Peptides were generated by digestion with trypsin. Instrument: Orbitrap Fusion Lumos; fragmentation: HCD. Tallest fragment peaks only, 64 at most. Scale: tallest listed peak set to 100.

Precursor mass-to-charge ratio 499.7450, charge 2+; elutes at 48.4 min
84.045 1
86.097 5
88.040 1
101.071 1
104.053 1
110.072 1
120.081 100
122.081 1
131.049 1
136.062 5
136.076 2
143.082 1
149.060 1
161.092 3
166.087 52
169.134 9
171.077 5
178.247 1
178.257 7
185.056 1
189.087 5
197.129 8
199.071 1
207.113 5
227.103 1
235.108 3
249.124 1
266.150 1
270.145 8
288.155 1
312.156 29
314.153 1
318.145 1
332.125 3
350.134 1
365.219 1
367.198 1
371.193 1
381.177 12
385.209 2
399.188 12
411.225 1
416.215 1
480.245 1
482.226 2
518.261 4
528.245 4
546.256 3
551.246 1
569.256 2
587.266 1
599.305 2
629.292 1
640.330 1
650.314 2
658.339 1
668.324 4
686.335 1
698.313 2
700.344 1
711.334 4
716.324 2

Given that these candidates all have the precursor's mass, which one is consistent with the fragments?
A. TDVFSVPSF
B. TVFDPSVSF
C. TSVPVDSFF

C, i.e. TSVPVDSFF. b and y ions matched: 1 for A, 1 for B and 7 for C.

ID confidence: 0.99
Assigned peaks: {"88.040": "Imm-D", "120.081": "Imm-F", "161.092": "a(2)+", "166.087": "y(1)+", "169.134": "internal VP-CO", "171.077": "b(2)-H2O+", "189.087": "b(2)+", "197.129": "internal VP", "207.113": "internal SF-CO", "235.108": "internal SF", "270.145": "b(3)-H2O+", "288.155": "b(3)+", "312.156": "internal PVD", "332.125": "internal DSF-H2O", "350.134": "internal DSF", "367.198": "b(4)-H2O+", "385.209": "b(4)+", "399.188": "internal PVDS", "411.225": "internal VPVD", "546.256": "internal PVDSF", "599.305": "b(6)+", "658.339": "a(7)+", "668.324": "b(7)-H2O+", "686.335": "b(7)+", "711.334": "y(6)+"}